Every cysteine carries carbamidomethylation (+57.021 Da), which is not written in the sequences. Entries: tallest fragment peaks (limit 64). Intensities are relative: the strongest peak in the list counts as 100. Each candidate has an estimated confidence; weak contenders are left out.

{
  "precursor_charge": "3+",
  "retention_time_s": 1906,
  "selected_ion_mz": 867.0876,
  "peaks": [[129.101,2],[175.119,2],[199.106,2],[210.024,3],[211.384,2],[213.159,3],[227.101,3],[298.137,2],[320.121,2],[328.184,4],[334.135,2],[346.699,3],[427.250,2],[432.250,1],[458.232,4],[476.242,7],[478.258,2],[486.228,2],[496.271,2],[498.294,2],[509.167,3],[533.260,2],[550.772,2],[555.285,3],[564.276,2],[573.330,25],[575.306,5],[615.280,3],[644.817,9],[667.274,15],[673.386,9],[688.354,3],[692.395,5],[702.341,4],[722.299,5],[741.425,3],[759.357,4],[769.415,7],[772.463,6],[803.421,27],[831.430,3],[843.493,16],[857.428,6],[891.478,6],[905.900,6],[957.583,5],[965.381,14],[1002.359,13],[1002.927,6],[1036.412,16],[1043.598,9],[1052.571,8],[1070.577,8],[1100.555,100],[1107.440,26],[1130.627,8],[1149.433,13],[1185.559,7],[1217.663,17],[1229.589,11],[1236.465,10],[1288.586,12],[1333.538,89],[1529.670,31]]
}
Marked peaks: 476.24 y4; 722.30 y6; 965.38 y8; 1036.41 y9; 1107.44 y10; 1333.54 y12; 667.27 y12²⁺; 1529.67 y14; 905.90 y17²⁺; 213.16 b2; 498.29 b5; 692.40 b7; 1070.58 b11; 129.10 y1-H2O; 458.23 y4-H2O; 1185.56 y23-NH3²⁺; 1052.57 b11-H2O; 298.14 int. PEA
Peptide candidates:
1) VIVEGPPPPPSPVPEAANEMDEEAK, good
Monoisotopic mass: 2598.2523 Da
Matched intensity: 40%
Measured neutral mass: 2598.241 Da
Order not fixed by the main ion series: V1-I2, V3-G5, P9-S11, P12-V13, P14-E15, N18-E19, M20-D21, E22-K25

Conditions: The sample was sourced from Polytomella sp. SAG 198.80. Experimental condition: strain: SAG 198.80; material: cells; medium: HAP medium with acetate (1 gC/L); time: exponential growth phase. Protease used: trypsin. Instrument = Q Exactive HF.